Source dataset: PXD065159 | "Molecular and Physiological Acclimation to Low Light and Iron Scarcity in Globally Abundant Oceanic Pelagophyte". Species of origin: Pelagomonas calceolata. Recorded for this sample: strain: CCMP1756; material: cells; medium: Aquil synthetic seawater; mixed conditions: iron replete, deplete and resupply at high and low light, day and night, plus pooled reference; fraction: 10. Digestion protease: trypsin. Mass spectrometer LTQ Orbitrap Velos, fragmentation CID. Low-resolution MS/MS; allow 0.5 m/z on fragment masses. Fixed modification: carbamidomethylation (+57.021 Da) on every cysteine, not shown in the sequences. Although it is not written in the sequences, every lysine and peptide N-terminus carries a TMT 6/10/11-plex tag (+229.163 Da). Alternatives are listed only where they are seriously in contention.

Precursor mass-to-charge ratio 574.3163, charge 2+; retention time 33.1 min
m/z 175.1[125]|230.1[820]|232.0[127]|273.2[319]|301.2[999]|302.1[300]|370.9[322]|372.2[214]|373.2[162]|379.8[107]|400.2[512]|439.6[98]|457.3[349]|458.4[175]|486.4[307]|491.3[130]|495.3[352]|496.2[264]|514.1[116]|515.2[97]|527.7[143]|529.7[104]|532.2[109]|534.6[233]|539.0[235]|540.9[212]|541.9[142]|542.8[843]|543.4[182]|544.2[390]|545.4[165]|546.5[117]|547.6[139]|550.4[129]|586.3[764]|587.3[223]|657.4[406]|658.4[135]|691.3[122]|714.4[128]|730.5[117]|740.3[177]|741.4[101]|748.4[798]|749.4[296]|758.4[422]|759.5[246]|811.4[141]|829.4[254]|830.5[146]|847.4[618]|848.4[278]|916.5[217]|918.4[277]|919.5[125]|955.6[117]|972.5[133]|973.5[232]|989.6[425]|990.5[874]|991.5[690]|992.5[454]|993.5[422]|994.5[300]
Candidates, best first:
1. AVGEATASGR	99%
Modified residues: only the fixed ones
Chemical formula: C44[13C]4H83N14[15N]O17
Monoisotopic mass: 1146.6196 Da
Share of listed intensity explained: 45%
Backbone bonds with an ion: 9 of 9
From protein: Uncharacterized protein (PCAL00307_LOCUS7731, A0A7S3ZSG2)
Protein positions: 198-207
Measured neutral mass: 1146.618 Da
Residues the ladder does not order: none
Fragment annotation:
301.2 → b1
748.4 → y8
586.3 → b4
847.4 → y9
400.2 → b2
758.4 → b6
657.4 → b5
457.3 → b3
273.2 → a1
749.4 → y8 M+1
848.4 → y9 M+1
829.4 → b7
759.5 → b6 M+1
973.5 → b9
587.3 → b4 M+1
916.5 → b8
372.2 → a2
740.3 → b6-H2O
830.5 → b7 M+1
811.4 → b7-H2O
658.4 → b5 M+1
491.3 → y5
232.0 → y2
175.1 → y1
691.3 → y7
955.6 → b9-H2O
741.4 → b6-H2O M+1